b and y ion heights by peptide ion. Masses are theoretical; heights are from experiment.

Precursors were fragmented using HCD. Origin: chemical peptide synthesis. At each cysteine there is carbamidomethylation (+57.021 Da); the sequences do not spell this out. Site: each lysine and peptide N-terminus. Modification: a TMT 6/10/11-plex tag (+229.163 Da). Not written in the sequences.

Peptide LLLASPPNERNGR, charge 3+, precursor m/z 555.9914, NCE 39
175.12 33 y_1
232.14 10 y_2
251.65 16 y_4^2
316.17 4 y_5^2
343.25 69 b_1
346.18 18 y_3
421.71 11 y_7^2
456.34 100 b_2
470.24 44 y_8^2
502.28 6 y_4
513.76 13 y_9^2
549.28 12 y_10^2
569.42 99 b_3
605.82 15 y_11^2
631.33 3 y_5
640.46 74 b_4
660.90 2 b_10^2
662.36 24 y_12^2
727.49 40 b_5
746.43 6 b_12^2
842.42 14 y_7
939.48 17 y_8
1026.51 7 y_9
1097.54 9 y_10
1210.63 3 y_11
1323.71 2 y_12

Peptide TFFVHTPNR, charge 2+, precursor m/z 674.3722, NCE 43
175.12 52 y_1
331.22 44 b_1
386.21 39 y_3
478.29 53 b_2
481.77 3 b_6^2
487.26 16 y_4
624.32 15 y_5
625.35 100 b_3
723.39 11 y_6
724.42 69 b_4
861.48 9 b_5
870.46 9 y_7
1017.53 11 y_8
1173.63 4 b_8

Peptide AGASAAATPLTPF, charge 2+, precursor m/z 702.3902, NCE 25
166.09 1 y_1
263.14 100 y_2
364.19 10 y_3
574.32 11 y_5
587.34 2 b_5
658.37 4 b_6
675.37 1 y_6
729.41 11 b_7
830.46 54 b_8
1040.59 7 b_10
1141.64 39 b_11

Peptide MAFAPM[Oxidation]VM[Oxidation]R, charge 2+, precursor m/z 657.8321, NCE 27
175.12 63 y_1
322.15 6 y_2
361.21 100 b_1
432.25 63 b_2
579.32 49 b_3
665.31 26 y_5
736.35 21 y_6
883.42 19 y_7
894.44 17 b_6
954.45 28 y_8
993.51 9 b_7

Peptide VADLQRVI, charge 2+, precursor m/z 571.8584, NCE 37
132.10 2 y_1
231.17 5 y_2
329.24 10 b_1
387.27 2 y_3
400.28 5 b_2
456.78 25 b_6^2
506.31 3 b_7^2
515.30 100 b_3
628.41 38 y_5
743.44 3 y_6
756.45 7 b_5
814.48 11 y_7

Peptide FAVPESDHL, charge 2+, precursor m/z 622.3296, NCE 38
132.10 1 y_1
269.16 36 y_2
377.24 15 b_1
384.19 6 y_3
448.28 53 b_2
471.22 6 y_4
547.34 100 b_3
556.78 15 b_8^2
600.26 1 y_5
644.40 1 b_4
697.32 16 y_6
773.44 15 b_5
796.38 1 y_7
860.47 5 b_6
867.42 1 y_8
975.50 53 b_7

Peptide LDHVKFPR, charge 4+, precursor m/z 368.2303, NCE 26
175.12 11 y_1
272.17 6 y_2
298.17 28 b_3^2
338.21 15 y_6^3
343.25 6 b_1
347.71 6 b_4^2
351.23 14 b_5^3
388.75 100 y_4^2
400.25 3 b_6^3
419.24 11 y_3
432.60 3 b_7^3
438.29 69 y_5^2
458.28 43 b_2
506.82 3 y_6^2
595.34 22 b_3

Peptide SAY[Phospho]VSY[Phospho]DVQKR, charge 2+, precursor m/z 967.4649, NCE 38
175.12 62 y_1
317.20 69 b_1
388.24 71 b_2
532.38 28 y_2
631.27 48 b_3
660.44 23 y_3
730.34 25 b_4
759.50 100 y_4
817.37 10 b_5
874.53 15 y_5
880.41 17 b_10^2
1117.56 7 y_6
1175.43 22 b_7
1204.59 9 y_7
1303.66 10 y_8

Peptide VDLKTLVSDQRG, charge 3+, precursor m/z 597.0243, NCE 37
232.14 1 y_2
329.24 5 b_1
360.20 100 y_3
444.27 16 b_2
457.81 6 b_4^2
508.33 7 b_5^2
557.35 2 b_3
562.26 3 y_5
564.87 14 b_6^2
614.41 12 b_7^2
616.86 2 y_9^2
657.92 5 b_8^2
661.33 3 y_6
673.40 13 y_10^2
715.44 74 b_9^2
730.92 4 y_11^2
774.41 1 y_7
779.47 2 b_10^2
875.46 2 y_8

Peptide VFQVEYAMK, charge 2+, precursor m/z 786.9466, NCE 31
329.24 100 b_1
376.28 56 y_1
476.31 44 b_2
507.32 33 y_2
578.35 44 y_3
604.37 67 b_3
703.43 33 b_4
741.42 56 y_4
832.48 56 b_5
870.46 67 y_5
969.53 44 y_6
995.54 33 b_6
1066.58 33 b_7
1097.59 33 y_7
1197.62 22 b_8
1244.65 89 y_8